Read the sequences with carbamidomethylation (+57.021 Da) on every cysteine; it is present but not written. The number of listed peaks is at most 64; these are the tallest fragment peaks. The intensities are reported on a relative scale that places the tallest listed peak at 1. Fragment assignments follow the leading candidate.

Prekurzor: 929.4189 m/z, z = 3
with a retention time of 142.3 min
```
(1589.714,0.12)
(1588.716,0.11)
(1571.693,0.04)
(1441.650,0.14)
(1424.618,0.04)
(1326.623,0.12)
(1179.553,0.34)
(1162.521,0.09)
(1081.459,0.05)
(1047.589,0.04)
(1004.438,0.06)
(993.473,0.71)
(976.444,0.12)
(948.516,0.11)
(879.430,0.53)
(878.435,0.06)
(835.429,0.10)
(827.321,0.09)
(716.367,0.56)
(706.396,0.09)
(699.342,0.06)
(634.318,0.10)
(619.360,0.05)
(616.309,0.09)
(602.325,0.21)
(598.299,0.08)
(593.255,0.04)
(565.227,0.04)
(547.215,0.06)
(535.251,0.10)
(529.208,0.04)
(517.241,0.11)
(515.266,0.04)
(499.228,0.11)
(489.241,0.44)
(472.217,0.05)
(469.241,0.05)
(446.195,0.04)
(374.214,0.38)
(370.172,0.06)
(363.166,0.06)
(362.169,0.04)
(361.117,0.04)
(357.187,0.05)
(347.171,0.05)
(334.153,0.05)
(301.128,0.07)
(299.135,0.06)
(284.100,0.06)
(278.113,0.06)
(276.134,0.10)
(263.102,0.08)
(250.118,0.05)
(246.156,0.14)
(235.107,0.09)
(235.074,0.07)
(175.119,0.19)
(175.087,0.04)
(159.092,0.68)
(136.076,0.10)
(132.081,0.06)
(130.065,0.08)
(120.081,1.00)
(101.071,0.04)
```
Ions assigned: a2 = 101.07, Imm-F = 120.08, Imm-Y = 136.08, Imm-W = 159.09, y1 = 175.12, internal SM[Oxidation] = 235.07, internal FS = 235.11, y2 = 246.16, internal NY-28 = 250.12, internal FD = 263.10, b3 = 276.13, internal NY = 278.11, internal WN = 301.13, internal FW = 334.15, y3-17 = 357.19, internal VFD = 362.17, b4 = 363.17, y3 = 374.21, y4-17 = 472.22, y4 = 489.24, b6-18 = 517.24, b6 = 535.25, y5 = 602.33, b7-18 = 616.31, b7 = 634.32, y6-17 = 699.34, y6 = 716.37, y7 = 879.43, y8-17 = 976.44, y8 = 993.47, b12-18 = 1081.46, y9-17 = 1162.52, y9 = 1179.55, y10 = 1326.62, y11-17 = 1424.62, y11 = 1441.65, y12-17 = 1571.69, y12 = 1588.72, y12 isotope = 1589.71
Proposed peptide: GAFSTAVSM[Oxidation]SGSVFDFWNYNIDQAR
P(correct): 0.99
Chemical formula: C124H176N32O40S | Theoretical neutral mass: 2785.2442 Da | Precursor mass error: -3.4 ppm | Precursor neutral mass: 2785.235 Da | Residues the ladder does not order: G1-F3, T5-A6, S8-V13

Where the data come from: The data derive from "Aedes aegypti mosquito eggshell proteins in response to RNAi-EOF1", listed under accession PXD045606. The sample under study is from Aedes aegypti aegypti. Aedes aegypti females were injected with dsRNA against eggshell organizing factor 1 (EOF1) or a firefly luciferase control, then blood fed. Eggshells from mature follicles were isolated and their proteins compared by proteomics to find proteins changed by EOF1 knockdown. The sample: material: eggshell from mature ovarian follicles; extract: 6 M guanidine hydrochloride extraction, gel band; time: 4 days after blood meal. Digestion: trypsin. These spectra were measured on Q Exactive Plus.